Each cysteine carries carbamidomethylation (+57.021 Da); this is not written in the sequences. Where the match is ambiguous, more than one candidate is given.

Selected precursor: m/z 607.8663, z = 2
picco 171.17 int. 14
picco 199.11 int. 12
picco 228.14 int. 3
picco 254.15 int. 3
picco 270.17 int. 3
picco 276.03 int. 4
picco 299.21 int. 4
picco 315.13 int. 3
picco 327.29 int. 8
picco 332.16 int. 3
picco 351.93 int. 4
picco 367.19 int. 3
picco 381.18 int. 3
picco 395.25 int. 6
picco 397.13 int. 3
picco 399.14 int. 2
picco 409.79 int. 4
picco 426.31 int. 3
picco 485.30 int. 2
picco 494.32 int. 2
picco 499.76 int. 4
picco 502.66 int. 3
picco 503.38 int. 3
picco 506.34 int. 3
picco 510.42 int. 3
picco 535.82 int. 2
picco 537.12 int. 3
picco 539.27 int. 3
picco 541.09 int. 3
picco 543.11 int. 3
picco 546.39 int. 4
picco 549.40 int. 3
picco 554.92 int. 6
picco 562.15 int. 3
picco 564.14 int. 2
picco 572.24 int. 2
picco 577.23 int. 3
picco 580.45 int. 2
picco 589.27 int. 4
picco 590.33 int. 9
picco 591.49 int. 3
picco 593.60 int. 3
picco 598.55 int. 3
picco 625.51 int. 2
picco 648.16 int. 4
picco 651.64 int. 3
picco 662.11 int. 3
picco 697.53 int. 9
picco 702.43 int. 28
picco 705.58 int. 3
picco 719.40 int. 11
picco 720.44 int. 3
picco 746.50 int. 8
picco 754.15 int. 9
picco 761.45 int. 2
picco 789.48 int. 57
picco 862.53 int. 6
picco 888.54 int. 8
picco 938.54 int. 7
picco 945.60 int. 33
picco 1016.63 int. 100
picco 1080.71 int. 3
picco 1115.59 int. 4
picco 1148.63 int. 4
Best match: VVAGVSPVAFLR
Chance of being right: 99%
Also possible: none
Elemental formula: C57H95N15O14
Monoisotopic mass: 1213.7183 Da
Annotated peaks:
picco 171.17 int. 14 "a2"
picco 199.11 int. 12 "b2"
picco 228.14 int. 3 "unassigned"
picco 254.15 int. 3 "unassigned"
picco 270.17 int. 3 "unassigned"
picco 276.03 int. 4 "unassigned"
picco 299.21 int. 4 "a4"
picco 315.13 int. 3 "unassigned"
picco 327.29 int. 8 "b4"
picco 332.16 int. 3 "unassigned"
picco 351.93 int. 4 "unassigned"
picco 367.19 int. 3 "unassigned"
picco 381.18 int. 3 "unassigned"
picco 395.25 int. 6 "y7^2+"
picco 397.13 int. 3 "unassigned"
picco 399.14 int. 2 "unassigned"
picco 409.79 int. 4 "unassigned"
picco 426.31 int. 3 "b5"
picco 485.30 int. 2 "a6"
picco 494.32 int. 2 "unassigned"
picco 499.76 int. 4 "unassigned"
picco 502.66 int. 3 "unassigned"
picco 503.38 int. 3 "unassigned"
picco 506.34 int. 3 "y4"
picco 510.42 int. 3 "unassigned"
picco 535.82 int. 2 "unassigned"
picco 537.12 int. 3 "unassigned"
picco 539.27 int. 3 "unassigned"
picco 541.09 int. 3 "unassigned"
picco 543.11 int. 3 "unassigned"
picco 546.39 int. 4 "unassigned"
picco 549.40 int. 3 "unassigned"
picco 554.92 int. 6 "unassigned"
picco 562.15 int. 3 "unassigned"
picco 564.14 int. 2 "unassigned"
picco 572.24 int. 2 "unassigned"
picco 577.23 int. 3 "unassigned"
picco 580.45 int. 2 "unassigned"
picco 589.27 int. 4 "unassigned"
picco 590.33 int. 9 "unassigned"
picco 591.49 int. 3 "unassigned"
picco 593.60 int. 3 "unassigned"
picco 598.55 int. 3 "unassigned"
picco 625.51 int. 2 "unassigned"
picco 648.16 int. 4 "unassigned"
picco 651.64 int. 3 "unassigned"
picco 662.11 int. 3 "unassigned"
picco 697.53 int. 9 "unassigned"
picco 702.43 int. 28 "y6"
picco 705.58 int. 3 "unassigned"
picco 719.40 int. 11 "unassigned"
picco 720.44 int. 3 "unassigned"
picco 746.50 int. 8 "unassigned"
picco 754.15 int. 9 "unassigned"
picco 761.45 int. 2 "unassigned"
picco 789.48 int. 57 "y7"
picco 862.53 int. 6 "unassigned"
picco 888.54 int. 8 "y8"
picco 938.54 int. 7 "unassigned"
picco 945.60 int. 33 "y9"
picco 1016.63 int. 100 "y10"
picco 1080.71 int. 3 "unassigned"
picco 1115.59 int. 4 "y11"
picco 1148.63 int. 4 "unassigned"

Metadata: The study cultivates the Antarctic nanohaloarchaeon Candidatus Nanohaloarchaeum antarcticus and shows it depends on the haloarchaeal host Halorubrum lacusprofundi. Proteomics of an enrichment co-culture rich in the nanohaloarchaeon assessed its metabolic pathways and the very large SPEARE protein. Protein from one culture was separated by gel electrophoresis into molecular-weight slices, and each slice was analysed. The sample: run type: fraction series; organism: Candidatus Nanohaloarchaeum antarcticus with Halorubrum lacusprofundi (enrichment co-culture); material: cells (whole cell protein extract); extract: SDS-PAGE gel slice, in-gel trypsin digest; fraction: gel slice 95-175 kDa. Proteolysis was carried out with trypsin. The spectra were recorded on Orbitrap Fusion Lumos. Fragments were measured at unit resolution, so match them within 0.5 m/z.